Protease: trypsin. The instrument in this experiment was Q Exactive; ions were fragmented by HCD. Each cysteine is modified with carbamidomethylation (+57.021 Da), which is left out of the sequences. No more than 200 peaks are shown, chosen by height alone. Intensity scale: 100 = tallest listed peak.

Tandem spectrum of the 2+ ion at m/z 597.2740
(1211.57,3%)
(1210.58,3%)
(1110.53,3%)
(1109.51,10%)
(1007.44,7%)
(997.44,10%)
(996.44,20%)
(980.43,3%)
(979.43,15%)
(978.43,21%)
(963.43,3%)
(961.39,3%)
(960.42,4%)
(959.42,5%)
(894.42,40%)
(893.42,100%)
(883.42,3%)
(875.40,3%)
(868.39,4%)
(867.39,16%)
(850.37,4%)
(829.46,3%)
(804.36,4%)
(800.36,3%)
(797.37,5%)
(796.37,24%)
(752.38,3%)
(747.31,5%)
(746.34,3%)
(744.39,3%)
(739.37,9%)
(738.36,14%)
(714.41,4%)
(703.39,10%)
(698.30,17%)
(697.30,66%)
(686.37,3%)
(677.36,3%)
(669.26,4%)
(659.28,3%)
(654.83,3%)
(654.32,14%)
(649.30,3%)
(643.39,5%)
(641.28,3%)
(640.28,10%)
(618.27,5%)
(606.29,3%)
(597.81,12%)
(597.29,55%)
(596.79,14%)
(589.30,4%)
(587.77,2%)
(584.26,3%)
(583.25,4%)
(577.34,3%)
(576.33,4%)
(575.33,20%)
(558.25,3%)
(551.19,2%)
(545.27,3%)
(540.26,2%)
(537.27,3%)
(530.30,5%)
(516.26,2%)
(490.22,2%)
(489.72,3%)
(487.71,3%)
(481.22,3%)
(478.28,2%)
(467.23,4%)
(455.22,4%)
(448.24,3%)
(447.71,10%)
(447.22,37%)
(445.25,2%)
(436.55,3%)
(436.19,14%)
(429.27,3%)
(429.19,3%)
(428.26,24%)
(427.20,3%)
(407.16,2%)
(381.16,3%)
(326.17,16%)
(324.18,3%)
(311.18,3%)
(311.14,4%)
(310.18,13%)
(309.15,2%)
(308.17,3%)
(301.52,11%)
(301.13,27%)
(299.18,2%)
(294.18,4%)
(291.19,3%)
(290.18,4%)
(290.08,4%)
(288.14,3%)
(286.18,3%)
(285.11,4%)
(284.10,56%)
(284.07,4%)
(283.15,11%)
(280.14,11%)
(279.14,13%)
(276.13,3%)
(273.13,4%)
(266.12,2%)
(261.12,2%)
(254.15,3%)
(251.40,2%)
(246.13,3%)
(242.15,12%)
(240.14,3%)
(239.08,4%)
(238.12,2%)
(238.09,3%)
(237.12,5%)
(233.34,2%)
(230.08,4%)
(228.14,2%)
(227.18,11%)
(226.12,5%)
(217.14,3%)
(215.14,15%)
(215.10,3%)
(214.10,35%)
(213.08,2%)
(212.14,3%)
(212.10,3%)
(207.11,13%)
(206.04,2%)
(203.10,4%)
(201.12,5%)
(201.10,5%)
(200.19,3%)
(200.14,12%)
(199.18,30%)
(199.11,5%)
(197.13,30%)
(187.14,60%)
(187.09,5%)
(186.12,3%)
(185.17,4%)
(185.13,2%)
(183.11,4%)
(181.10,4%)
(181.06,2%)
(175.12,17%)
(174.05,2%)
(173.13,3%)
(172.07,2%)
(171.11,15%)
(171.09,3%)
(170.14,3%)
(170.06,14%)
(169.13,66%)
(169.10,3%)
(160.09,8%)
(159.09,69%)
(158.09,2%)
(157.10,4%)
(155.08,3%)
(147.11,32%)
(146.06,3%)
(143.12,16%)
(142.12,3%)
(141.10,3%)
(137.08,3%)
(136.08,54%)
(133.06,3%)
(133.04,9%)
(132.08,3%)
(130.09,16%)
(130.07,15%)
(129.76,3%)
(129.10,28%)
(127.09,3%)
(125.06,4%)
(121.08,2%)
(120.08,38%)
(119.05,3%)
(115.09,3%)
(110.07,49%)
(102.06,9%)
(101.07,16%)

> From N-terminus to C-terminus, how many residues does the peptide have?
It contains 10 residues.

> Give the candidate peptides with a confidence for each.
WNPVGGFCEK
Confidence: very strong

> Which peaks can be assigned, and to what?
102.06: imm E; 120.08: imm F; 121.08: imm F isotope; 129.10: y1-H2O; 130.09: y1-NH3; 133.04: imm C(cam); 147.11: y1; 159.09: imm W; 160.09: imm W isotope; 254.15: internal PVG; 273.13: a2; 284.10: b2-NH3; 285.11: b2-NH3 isotope; 301.13: b2; 381.16: b3-NH3; 436.19: y3; 447.22: y8++; 447.71: y8++ isotope; 583.25: y4; 584.26: y4 isotope; 618.27: internal PVGGFC; 640.28: y5; 641.28: y5 isotope; 697.30: y6; 698.30: y6 isotope; 796.37: y7; 797.37: y7 isotope; 875.40: y8-H2O; 893.42: y8; 894.42: y8 isotope

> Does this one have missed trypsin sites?
Zero.